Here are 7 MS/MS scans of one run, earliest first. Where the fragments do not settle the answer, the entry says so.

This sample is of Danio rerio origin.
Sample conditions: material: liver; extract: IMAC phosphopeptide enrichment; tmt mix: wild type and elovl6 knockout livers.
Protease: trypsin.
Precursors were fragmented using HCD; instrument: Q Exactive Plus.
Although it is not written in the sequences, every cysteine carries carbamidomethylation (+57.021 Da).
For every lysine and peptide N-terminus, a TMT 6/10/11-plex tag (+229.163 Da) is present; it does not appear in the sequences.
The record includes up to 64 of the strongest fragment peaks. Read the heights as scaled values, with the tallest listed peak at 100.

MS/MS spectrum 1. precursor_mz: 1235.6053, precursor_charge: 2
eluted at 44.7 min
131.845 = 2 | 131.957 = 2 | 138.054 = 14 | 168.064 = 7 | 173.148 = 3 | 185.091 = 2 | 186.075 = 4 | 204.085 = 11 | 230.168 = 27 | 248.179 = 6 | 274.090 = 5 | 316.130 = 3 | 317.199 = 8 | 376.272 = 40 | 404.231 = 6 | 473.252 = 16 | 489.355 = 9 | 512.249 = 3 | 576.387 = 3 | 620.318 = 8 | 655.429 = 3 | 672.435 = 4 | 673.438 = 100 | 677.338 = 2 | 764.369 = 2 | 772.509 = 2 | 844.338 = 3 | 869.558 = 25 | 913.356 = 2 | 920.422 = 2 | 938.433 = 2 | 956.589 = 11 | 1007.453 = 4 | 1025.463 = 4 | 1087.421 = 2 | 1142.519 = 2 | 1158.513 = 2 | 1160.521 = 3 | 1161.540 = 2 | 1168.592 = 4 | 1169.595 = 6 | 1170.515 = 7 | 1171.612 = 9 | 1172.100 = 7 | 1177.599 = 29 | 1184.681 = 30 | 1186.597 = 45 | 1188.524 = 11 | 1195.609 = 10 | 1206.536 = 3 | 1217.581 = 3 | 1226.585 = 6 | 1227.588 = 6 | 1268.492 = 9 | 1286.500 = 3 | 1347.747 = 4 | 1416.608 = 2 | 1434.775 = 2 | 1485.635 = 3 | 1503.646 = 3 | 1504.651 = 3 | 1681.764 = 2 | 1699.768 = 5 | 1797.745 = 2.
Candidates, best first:
1. SSS[Phospho]FGSSSSYPMSPVPSIK (very likely, 95%)
Residues whose order the peaks leave open: S3-S8, P11-M12
Fragment annotation: 185.091 -> internal SP | 230.168 -> intact tag | 316.130 -> internal PMS | 317.199 -> b1 | 376.272 -> y1 | 404.231 -> b2 | 473.252 -> b3-H3PO4 | 489.355 -> y2 | 512.249 -> internal PMSPV | 576.387 -> y3 | 620.318 -> b4-H3PO4 | 655.429 -> y4-H2O | 673.438 -> y4 | 677.338 -> b5-H3PO4 | 764.369 -> b6-H3PO4 | 772.509 -> y5 | 844.338 -> b6-H2O | 869.558 -> y6 | 938.433 -> b8-H3PO4 | 956.589 -> y7 | 1025.463 -> b9-H3PO4 | 1184.681 -> y9 | 1186.597 -> prec-H3PO4²⁺ | 1188.524 -> b10-H3PO4 | 1226.585 -> prec-H2O²⁺ | 1268.492 -> b10-H2O | 1286.500 -> b10 | 1347.747 -> y10 | 1416.608 -> b12-H3PO4 | 1434.775 -> y11 | 1503.646 -> b13-H3PO4 | 1504.651 -> b13-H3PO4 isotope | 1699.768 -> b15-H3PO4 | 1797.745 -> b15

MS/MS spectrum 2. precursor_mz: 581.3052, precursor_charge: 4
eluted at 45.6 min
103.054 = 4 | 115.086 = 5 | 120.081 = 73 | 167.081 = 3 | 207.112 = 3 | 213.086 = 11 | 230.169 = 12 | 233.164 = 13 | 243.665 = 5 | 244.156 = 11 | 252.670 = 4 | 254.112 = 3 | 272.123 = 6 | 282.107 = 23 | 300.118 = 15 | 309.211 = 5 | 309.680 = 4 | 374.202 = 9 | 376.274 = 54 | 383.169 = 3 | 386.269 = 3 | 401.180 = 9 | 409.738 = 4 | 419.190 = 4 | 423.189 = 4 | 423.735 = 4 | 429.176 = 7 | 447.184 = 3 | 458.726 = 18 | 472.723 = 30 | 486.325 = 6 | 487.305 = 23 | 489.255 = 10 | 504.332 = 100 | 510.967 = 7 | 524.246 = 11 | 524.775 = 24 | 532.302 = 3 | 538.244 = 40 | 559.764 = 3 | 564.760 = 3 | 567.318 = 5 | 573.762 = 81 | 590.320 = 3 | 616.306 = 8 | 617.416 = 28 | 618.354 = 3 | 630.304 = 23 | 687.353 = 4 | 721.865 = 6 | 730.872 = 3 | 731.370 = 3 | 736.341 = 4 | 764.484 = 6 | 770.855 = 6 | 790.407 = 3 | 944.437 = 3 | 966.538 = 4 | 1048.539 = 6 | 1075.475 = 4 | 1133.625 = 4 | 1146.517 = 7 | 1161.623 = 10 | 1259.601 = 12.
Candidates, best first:
1. RYS[Phospho]EVMALPDSFIQK (near certain, 99%)
Residues whose order the peaks leave open: Y2-E4
Fragment annotation: 120.081 -> imm F | 213.086 -> internal PD | 230.169 -> intact tag | 244.156 -> y2-NH3²⁺ | 252.670 -> y2²⁺ | 282.107 -> internal PDS-H2O | 300.118 -> internal PDS | 309.211 -> y3²⁺ | 309.680 -> b3-H3PO4²⁺ | 374.202 -> b4-H3PO4²⁺ | 376.274 -> y1 | 386.269 -> b1 | 423.189 -> b4²⁺ | 423.735 -> b5-H3PO4²⁺ | 447.184 -> internal PDSF | 472.723 -> b5²⁺ | 486.325 -> y2-H2O | 487.305 -> y2-NH3 | 489.255 -> b6-H3PO4²⁺ | 504.332 -> y2 | 524.775 -> b7-H3PO4²⁺ | 532.302 -> y7²⁺ | 538.244 -> b6²⁺ | 564.760 -> b7-H2O²⁺ | 573.762 -> b7²⁺ | 617.416 -> y3 | 618.354 -> b3-H3PO4 | 630.304 -> b8²⁺ | 687.353 -> b10-H3PO4²⁺ | 730.872 -> b11-H3PO4²⁺ | 731.370 -> b11-H3PO4²⁺ isotope | 736.341 -> b10²⁺ | 764.484 -> y4 | 770.855 -> b11-H2O²⁺ | 944.437 -> b5 | 966.538 -> y6 | 1048.539 -> b7-H3PO4 | 1075.475 -> b6 | 1146.517 -> b7 | 1161.623 -> b8-H3PO4 | 1259.601 -> b8

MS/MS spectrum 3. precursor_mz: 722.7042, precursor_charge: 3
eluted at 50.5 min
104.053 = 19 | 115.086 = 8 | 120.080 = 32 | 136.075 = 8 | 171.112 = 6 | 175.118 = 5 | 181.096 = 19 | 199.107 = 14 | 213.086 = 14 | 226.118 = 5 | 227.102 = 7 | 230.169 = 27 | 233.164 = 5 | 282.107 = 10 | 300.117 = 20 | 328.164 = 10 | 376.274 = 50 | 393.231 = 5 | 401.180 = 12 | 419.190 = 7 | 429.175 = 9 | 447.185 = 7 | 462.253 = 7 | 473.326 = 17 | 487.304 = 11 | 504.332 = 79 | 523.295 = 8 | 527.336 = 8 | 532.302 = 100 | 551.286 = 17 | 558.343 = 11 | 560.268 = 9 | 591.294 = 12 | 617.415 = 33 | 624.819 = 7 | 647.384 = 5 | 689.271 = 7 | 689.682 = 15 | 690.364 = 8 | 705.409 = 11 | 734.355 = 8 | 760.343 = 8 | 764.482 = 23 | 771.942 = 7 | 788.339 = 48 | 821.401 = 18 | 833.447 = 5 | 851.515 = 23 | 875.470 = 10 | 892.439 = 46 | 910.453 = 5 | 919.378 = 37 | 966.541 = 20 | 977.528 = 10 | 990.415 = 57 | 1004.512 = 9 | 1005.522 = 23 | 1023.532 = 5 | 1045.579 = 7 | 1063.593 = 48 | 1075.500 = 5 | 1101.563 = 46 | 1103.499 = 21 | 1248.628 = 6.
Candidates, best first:
1. YS[Phospho]EVMALPDSFIQK (near certain, 99%)
Residues whose order the peaks leave open: S2-E3
Fragment annotation: 104.053 -> imm M | 120.080 -> imm F | 136.075 -> imm Y | 213.086 -> internal PD | 230.169 -> intact tag | 282.107 -> internal PDS-H2O | 300.117 -> internal PDS | 376.274 -> y1 | 393.231 -> b1 | 447.185 -> internal PDSF | 462.253 -> b2-H3PO4 | 487.304 -> y2-NH3 | 504.332 -> y2 | 523.295 -> y7-H2O²⁺ | 532.302 -> y7²⁺ | 560.268 -> internal PDSFI | 591.294 -> b3-H3PO4 | 617.415 -> y3 | 689.271 -> b3 | 690.364 -> b4-H3PO4 | 760.343 -> a4 | 764.482 -> y4 | 788.339 -> b4 | 821.401 -> b5-H3PO4 | 851.515 -> y5 | 892.439 -> b6-H3PO4 | 919.378 -> b5 | 966.541 -> y6 | 990.415 -> b6 | 1005.522 -> b7-H3PO4 | 1045.579 -> y7-H2O | 1063.593 -> y7 | 1075.500 -> a7 | 1103.499 -> b7

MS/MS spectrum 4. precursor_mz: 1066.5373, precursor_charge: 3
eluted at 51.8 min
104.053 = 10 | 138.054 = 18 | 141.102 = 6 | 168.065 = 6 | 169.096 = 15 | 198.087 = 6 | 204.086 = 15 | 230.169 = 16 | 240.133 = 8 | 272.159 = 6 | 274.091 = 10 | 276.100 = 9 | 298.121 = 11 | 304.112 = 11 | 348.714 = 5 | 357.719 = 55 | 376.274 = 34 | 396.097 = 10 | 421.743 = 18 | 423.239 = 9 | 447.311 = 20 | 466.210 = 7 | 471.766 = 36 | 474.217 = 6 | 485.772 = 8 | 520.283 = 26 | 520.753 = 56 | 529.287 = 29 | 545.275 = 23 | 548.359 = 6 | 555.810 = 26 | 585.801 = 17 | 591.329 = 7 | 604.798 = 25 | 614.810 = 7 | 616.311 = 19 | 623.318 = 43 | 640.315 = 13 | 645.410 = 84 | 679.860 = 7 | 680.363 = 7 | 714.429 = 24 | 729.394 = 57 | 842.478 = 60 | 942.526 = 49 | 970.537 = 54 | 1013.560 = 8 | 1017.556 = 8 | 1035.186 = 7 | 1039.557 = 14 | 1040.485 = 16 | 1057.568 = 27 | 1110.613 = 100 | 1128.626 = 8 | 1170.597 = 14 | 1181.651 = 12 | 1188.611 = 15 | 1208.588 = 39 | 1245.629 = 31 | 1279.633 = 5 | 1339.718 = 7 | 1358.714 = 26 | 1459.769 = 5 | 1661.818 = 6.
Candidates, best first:
1. EADALLQSMGITSDVSAAPAPMS[Phospho]PTAK (near certain, 99%)
Residues whose order the peaks leave open: E1-D3, S13-D14, V15-A17, P19-A20, P21-S23
Fragment annotation: 104.053 -> imm M | 141.102 -> internal AP-CO | 169.096 -> internal AP | 230.169 -> intact tag | 240.133 -> internal AAP | 272.159 -> internal GIT | 276.100 -> internal SMG | 304.112 -> internal TSD | 357.719 -> y5-H3PO4²⁺ | 376.274 -> y1 | 396.097 -> internal PMS[Phospho] | 423.239 -> y6-H3PO4²⁺ | 447.311 -> y2 | 471.766 -> y7-H3PO4²⁺ | 520.753 -> y7²⁺ | 545.275 -> b3 | 548.359 -> y3 | 555.810 -> y9-H3PO4²⁺ | 591.329 -> y10-H3PO4²⁺ | 604.798 -> y9²⁺ | 616.311 -> b4 | 640.315 -> y10²⁺ | 645.410 -> y4 | 714.429 -> y5-H3PO4 | 729.394 -> b5 | 842.478 -> b6 | 942.526 -> y7-H3PO4 | 970.537 -> b7 | 1013.560 -> y8-H3PO4 | 1039.557 -> b8-H2O | 1057.568 -> b8 | 1110.613 -> y9-H3PO4 | 1170.597 -> b9-H2O | 1181.651 -> y10-H3PO4 | 1188.611 -> b9 | 1208.588 -> y9 | 1245.629 -> b10 | 1279.633 -> y10 | 1339.718 -> y12-H3PO4 | 1358.714 -> b11 | 1459.769 -> b12 | 1661.818 -> b14

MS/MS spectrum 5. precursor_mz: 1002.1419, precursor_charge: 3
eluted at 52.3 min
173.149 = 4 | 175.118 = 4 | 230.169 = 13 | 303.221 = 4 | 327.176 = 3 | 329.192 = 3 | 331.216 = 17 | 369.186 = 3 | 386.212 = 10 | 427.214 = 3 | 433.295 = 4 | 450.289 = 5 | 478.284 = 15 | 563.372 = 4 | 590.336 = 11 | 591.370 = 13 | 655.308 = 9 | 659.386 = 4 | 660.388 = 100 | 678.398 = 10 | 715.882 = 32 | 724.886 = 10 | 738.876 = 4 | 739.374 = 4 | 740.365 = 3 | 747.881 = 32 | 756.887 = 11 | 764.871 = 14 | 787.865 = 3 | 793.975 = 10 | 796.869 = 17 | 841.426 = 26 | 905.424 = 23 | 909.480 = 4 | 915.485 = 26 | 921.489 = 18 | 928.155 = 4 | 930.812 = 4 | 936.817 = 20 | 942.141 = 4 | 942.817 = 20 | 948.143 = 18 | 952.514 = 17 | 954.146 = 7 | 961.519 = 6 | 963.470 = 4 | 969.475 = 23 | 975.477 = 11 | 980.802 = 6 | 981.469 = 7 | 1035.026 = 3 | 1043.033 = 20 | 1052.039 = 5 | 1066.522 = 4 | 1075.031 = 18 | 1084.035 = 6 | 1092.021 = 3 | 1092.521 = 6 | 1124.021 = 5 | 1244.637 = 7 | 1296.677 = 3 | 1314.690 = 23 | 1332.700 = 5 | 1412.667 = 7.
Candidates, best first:
1. TFLS[Phospho]PPTLMDGPPRLS[Phospho]PQFM[Oxidation]GPGR (very likely, 85%)
Residues whose order the peaks leave open: P5-D10, G11-S16, P17-M20, P22-G23
Fragment annotation: 175.118 -> y1 | 230.169 -> intact tag | 303.221 -> a1 | 329.192 -> y3 | 331.216 -> b1 | 369.186 -> y4-NH3 | 386.212 -> y4 | 450.289 -> a2 | 478.284 -> b2 | 563.372 -> a3 | 591.370 -> b3 | 655.308 -> internal PPTLMD | 660.388 -> b4-H3PO4 | 747.881 -> y14-H3PO4²⁺ | 764.871 -> y14-CH4SO²⁺ | 787.865 -> y14-H2O²⁺ | 796.869 -> y14²⁺ | 841.426 -> y8-CH4SO | 905.424 -> y8 | 969.475 -> prec-H3PO4³⁺ | 980.802 -> prec-CH4SO³⁺ | 1075.031 -> y20-H3PO4²⁺ | 1092.021 -> y20-CH4SO²⁺ | 1092.521 -> y20-CH4SO²⁺ isotope | 1124.021 -> y20²⁺ | 1314.690 -> b10-H3PO4 | 1412.667 -> b10

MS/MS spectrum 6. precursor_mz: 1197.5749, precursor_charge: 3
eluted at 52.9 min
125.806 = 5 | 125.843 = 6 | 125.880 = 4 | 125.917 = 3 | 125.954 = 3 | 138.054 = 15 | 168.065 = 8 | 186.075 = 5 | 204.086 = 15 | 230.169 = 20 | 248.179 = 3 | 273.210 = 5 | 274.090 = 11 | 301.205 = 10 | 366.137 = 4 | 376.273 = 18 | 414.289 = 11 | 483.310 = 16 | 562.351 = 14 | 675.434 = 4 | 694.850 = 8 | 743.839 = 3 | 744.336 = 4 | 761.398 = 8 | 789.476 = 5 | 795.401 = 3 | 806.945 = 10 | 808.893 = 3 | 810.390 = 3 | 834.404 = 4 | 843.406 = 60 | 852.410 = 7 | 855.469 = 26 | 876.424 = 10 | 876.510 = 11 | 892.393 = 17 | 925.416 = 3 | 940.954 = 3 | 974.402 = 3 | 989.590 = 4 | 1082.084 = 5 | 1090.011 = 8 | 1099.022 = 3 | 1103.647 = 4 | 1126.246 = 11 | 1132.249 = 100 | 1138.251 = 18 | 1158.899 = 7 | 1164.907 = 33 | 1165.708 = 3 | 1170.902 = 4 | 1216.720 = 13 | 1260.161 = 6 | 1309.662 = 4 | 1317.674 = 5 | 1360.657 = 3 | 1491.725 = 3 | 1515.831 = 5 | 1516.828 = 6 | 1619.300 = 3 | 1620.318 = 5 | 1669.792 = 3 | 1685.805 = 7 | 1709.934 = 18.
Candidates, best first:
1. ALS[Phospho]YDDNLERPMS[Phospho]PPPSDINISNLWK (near certain, 99%)
Residues whose order the peaks leave open: S3-D6, N7-R10, P11-S13, P16-D18, I19-N20
Fragment annotation: 230.169 -> intact tag | 273.210 -> a1 | 301.205 -> b1 | 376.273 -> y1 | 414.289 -> b2 | 483.310 -> b3-H3PO4 | 562.351 -> y2 | 675.434 -> y3 | 694.850 -> b10-H3PO4²⁺ | 743.839 -> b10²⁺ | 744.336 -> b10²⁺ isotope | 761.398 -> b5-H3PO4 | 789.476 -> y4 | 806.945 -> y12²⁺ | 808.893 -> b12-H3PO4²⁺ | 855.469 -> y13²⁺ | 876.424 -> b6-H3PO4 | 876.510 -> y5 | 892.393 -> b13-H3PO4²⁺ | 974.402 -> b6 | 989.590 -> y6 | 1082.084 -> y17-H3PO4²⁺ | 1164.907 -> prec-H3PO4³⁺ | 1216.720 -> y8 | 1260.161 -> y20-H3PO4²⁺ | 1317.674 -> y21-H3PO4²⁺ | 1515.831 -> y11 | 1516.828 -> y11 isotope | 1709.934 -> y13

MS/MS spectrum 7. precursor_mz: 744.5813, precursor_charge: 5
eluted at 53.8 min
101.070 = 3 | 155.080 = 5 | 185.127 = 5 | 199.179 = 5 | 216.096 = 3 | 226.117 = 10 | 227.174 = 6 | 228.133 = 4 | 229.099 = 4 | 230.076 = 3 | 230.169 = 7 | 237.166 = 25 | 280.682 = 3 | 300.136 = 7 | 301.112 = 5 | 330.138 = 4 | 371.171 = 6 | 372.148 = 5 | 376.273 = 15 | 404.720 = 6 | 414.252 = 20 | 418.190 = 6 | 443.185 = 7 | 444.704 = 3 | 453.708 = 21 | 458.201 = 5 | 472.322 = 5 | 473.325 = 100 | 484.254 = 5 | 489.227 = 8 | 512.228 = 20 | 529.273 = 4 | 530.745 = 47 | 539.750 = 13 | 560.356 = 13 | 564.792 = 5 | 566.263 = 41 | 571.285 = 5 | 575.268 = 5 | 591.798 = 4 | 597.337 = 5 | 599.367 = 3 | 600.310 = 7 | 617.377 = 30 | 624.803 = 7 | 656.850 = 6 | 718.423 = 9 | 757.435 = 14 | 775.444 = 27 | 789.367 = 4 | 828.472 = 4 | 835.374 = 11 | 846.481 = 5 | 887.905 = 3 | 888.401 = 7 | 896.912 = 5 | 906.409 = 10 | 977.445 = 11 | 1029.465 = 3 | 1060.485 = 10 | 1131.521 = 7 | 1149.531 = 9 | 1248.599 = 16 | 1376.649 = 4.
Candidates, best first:
1. TT[Phospho]PPEAATAVQNSQSPMAALILAADNAGTGSPK (likely, 80%)
2. T[Phospho]TPPEAATAVQNSQSPMAALILAADNAGTGSPK (long shot, 10%)
Positional isomers that this scan does not fully resolve.
Fragment annotation, assuming the first: 101.070 -> imm Q | 185.127 -> internal AL | 199.179 -> internal LI-CO | 216.096 -> internal SQ | 227.174 -> internal LI | 228.133 -> internal VQ | 229.099 -> internal PM | 230.076 -> internal DN | 230.169 -> intact tag | 237.166 -> y2²⁺ | 280.682 -> y3²⁺ | 300.136 -> internal PMA | 301.112 -> internal ADN | 330.138 -> internal QNS | 371.171 -> internal PMAA | 372.148 -> internal AADN | 376.273 -> y1 | 414.252 -> b2-H3PO4 | 473.325 -> y2 | 484.254 -> internal PMAAL | 512.228 -> b2 | 529.273 -> y9-H2O²⁺ | 560.356 -> y3 | 564.792 -> y10-H2O²⁺ | 597.337 -> internal PMAALI | 599.367 -> y4-H2O | 600.310 -> y11-H2O²⁺ | 617.377 -> y4 | 656.850 -> y12-H2O²⁺ | 718.423 -> y5 | 757.435 -> y6-H2O | 775.444 -> y6 | 828.472 -> y7-H2O | 835.374 -> b5 | 846.481 -> y7 | 888.401 -> b6-H2O | 906.409 -> b6 | 977.445 -> b7 | 1060.485 -> b8-H2O | 1131.521 -> b9-H2O | 1149.531 -> b9 | 1248.599 -> b10 | 1376.649 -> b11